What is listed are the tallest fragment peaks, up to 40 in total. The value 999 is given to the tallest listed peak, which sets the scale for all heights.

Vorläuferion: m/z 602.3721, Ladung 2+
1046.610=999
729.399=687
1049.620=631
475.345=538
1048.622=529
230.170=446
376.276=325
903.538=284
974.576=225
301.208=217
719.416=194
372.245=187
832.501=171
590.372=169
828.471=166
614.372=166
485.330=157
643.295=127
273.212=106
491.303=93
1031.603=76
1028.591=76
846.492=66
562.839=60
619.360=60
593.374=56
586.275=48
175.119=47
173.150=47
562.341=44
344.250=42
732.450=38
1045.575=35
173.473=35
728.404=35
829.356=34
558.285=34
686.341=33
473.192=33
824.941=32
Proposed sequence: (+229.16)-AALEDVK(+229.16)
Reliability: very strong
Cleavages seen: 6 of 6; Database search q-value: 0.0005; Protein match: Dynamin-related GTPase (CHLRE_02g079550v5, A0A2K3E0G2); Position in protein: 667-673; Precursor neutral mass: 1202.730 Da
Annotation:
1046.610=999 none
729.399=687 b(5)
1049.620=631 none
475.345=538 y(2)
1048.622=529 none
230.170=446 whole tag
376.276=325 y(1)
903.538=284 y(6)
974.576=225 none
301.208=217 b(1)
719.416=194 y(4)
372.245=187 b(2)
832.501=171 y(5)
590.372=169 y(3)
828.471=166 b(6)
614.372=166 b(4)
485.330=157 b(3)
643.295=127 none
273.212=106 a(1)
491.303=93 none
1031.603=76 none
1028.591=76 none
846.492=66 none
562.839=60 none
619.360=60 none
593.374=56 none
586.275=48 none
175.119=47 none
173.150=47 none
562.341=44 none
344.250=42 a(2)
732.450=38 none
1045.575=35 none
173.473=35 none
728.404=35 none
829.356=34 none
558.285=34 none
686.341=33 none
473.192=33 none
824.941=32 none

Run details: Source species: Chlamydomonas reinhardtii. Protein digestion was performed with trypsin. MS/MS on Orbitrap Fusion, fragmentation by HCD.